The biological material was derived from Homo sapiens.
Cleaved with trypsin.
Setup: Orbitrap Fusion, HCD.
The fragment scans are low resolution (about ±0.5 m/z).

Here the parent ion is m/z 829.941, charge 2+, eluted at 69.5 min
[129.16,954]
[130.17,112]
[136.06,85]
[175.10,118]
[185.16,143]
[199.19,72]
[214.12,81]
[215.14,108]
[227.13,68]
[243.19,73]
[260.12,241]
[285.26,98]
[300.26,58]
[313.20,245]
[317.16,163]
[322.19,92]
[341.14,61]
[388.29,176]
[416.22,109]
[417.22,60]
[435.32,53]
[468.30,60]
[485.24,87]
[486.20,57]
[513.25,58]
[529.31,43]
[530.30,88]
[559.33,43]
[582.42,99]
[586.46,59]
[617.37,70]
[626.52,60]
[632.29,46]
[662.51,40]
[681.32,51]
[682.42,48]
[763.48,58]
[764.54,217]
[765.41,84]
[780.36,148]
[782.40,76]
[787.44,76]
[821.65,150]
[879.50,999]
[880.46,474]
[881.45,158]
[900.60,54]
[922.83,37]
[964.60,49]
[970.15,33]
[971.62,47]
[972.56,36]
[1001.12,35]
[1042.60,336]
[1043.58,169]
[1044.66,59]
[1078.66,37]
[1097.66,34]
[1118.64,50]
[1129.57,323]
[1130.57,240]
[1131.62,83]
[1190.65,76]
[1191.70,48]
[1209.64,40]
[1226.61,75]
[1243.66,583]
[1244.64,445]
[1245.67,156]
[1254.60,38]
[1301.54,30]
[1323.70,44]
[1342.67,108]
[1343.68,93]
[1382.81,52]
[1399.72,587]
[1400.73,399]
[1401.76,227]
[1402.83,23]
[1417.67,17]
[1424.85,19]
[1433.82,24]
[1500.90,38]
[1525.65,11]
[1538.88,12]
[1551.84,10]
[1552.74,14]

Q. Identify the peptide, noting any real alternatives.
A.
1) MKGVNSYPSLFIFR, 99%

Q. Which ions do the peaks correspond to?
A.
mz,ion
136.06,imm. Y
175.10,y1
243.19,b2-NH3
260.12,b2
300.26,b3-NH3
317.16,b3
322.19,y2
388.29,a4
416.22,b4
435.32,y3
513.25,b5-NH3
530.30,b5
582.42,y4
617.37,b6
763.48,b7-NH3
764.54,y13^2
780.36,b7
782.40,y6
879.50,y7
880.46,y7 iso1
1042.60,y8
1043.58,y8 iso1
1129.57,y9
1130.57,y9 iso1
1226.61,y10-NH3
1243.66,y10
1244.64,y10 iso1
1342.67,y11
1343.68,y11 iso1
1399.72,y12
1400.73,y12 iso1

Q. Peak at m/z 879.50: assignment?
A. The annotation at m/z 879.50 is y7, which stands for the last 7 residues (PSLFIFR), charge 1+.

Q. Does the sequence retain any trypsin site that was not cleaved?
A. 1, C-terminal to K2.

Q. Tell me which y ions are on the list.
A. y1, y2, y3, y4, y6, y7, y8, y9, y10, y11, y12 and y13.

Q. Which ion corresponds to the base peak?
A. m/z 879.50: y7, the last 7 residues (PSLFIFR), charge 1+.